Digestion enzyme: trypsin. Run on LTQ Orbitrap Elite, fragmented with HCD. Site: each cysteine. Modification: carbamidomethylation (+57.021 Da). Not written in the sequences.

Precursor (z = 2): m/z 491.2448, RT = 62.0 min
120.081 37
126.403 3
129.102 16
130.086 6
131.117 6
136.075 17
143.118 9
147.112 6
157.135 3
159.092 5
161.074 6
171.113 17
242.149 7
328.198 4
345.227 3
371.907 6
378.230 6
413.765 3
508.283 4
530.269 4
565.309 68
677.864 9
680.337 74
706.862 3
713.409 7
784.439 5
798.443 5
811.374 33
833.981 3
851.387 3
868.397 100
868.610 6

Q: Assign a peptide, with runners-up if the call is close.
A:
#1 LGMDGYRGI - confident

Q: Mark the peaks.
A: 345.227 y3, 508.283 y4, 565.309 y5, 680.337 y6, 811.374 y7, 868.397 y8, 171.113 b2, 328.198 y3-NH3, 143.118 a2, 136.075 imm(Y)

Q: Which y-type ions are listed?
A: y3, y4, y5, y6, y7 and y8.

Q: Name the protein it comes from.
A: Lysozyme C (LYZ, P61626), residues 33 to 41.